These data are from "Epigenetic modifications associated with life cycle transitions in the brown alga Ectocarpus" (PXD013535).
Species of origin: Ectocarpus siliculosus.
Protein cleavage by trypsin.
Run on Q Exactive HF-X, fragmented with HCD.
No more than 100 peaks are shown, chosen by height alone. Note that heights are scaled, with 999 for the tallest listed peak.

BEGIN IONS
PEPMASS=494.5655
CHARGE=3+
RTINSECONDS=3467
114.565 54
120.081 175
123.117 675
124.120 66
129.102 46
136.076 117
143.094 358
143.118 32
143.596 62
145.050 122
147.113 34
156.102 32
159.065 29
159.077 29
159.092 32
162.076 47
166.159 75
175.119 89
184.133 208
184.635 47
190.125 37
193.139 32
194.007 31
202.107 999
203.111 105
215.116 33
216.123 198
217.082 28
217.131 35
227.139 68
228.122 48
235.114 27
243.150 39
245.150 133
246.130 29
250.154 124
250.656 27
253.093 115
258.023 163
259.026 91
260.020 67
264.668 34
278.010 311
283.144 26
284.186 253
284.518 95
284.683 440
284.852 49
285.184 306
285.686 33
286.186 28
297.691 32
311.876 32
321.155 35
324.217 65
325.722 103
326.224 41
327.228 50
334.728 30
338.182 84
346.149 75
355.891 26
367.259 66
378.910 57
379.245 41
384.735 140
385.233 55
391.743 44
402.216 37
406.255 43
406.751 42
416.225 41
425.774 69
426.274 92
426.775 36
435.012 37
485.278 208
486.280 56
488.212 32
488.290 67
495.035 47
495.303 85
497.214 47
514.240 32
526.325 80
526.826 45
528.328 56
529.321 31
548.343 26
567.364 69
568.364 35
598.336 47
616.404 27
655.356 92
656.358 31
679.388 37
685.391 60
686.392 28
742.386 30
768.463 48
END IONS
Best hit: DHPFQDSGLFYR
Certainty: fairly confident
Monoisotopic mass: 1480.6735 Da
Matched intensity: 10%
Cleavages seen: 7 of 11
Neutral mass: 1480.675 Da
Order not fixed by the main ion series: D1-H2, P3-F4, Q5-D6, L9-F10
Matched peaks: 175.12 [y1], 338.18 [y2], 598.34 [y4], 655.36 [y5], 742.39 [y6], 253.09 [b2], 497.21 [b4], 321.16 [y2-NH3], 120.08 [imm. F], 136.08 [imm. Y], 656.36 [y5 iso1]